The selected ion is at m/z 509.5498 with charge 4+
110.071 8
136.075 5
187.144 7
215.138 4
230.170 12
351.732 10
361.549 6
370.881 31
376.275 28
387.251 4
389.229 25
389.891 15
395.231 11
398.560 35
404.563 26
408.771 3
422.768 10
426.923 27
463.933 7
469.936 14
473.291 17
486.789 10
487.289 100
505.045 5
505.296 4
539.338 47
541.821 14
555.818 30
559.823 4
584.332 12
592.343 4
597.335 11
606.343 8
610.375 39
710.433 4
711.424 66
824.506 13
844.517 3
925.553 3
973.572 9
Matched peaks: y1 +K(tmt) at 376.275 | y2 +Y at 539.338 | y3 +A at 610.375 | y4 +T at 711.424 | y5 +L at 824.506 | y6 +T at 925.553 | b2++ +(tmt)-K(tmt)D at 351.732 | b3++ +A at 387.251 | b4++ +A at 422.768 | b5 +E at 973.572 | b5++ at 487.289 | b6++ +H at 555.818 | b6+++ at 370.881 | b7++ +T at 606.343 | b7+++ at 404.563 | b7-H2O++ at 597.335 | p-H2O++++ at 505.045 | p-NH3++++ at 505.296 | int TL-CO at 187.144 | int TL at 215.138 | Imm-H at 110.071 | Imm-Y at 136.075 | tag ion at 230.170
Candidate sequences: {"(tmt)-K(tmt)DAAEHTLTAYK(tmt)": 0.99}
Modified residues: a TMT 6/10/11-plex tag on the N-terminus, a TMT 6/10/11-plex tag on K1 and a TMT 6/10/11-plex tag on K12
Molecular formula: C83[13C]12H154N19[15N]3O26
Precursor error: -0.8 ppm
Share of listed intensity explained: 69%
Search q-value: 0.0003
Measured neutral mass: 2034.170 Da

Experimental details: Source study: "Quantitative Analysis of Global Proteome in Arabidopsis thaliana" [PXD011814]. Source species: Arabidopsis thaliana. Quantitative proteomics of Arabidopsis thaliana seedlings comparing the gr1 mutant with wild type. Samples were TMT 6-plex labelled, pooled and fractionated by high pH reverse-phase HPLC, so each run is one fraction of the mixed sample. Conditions of this sample: material: seedling. Digest: trypsin. The peptide ions were fragmented by HCD; the mass spectrometer was Q Exactive.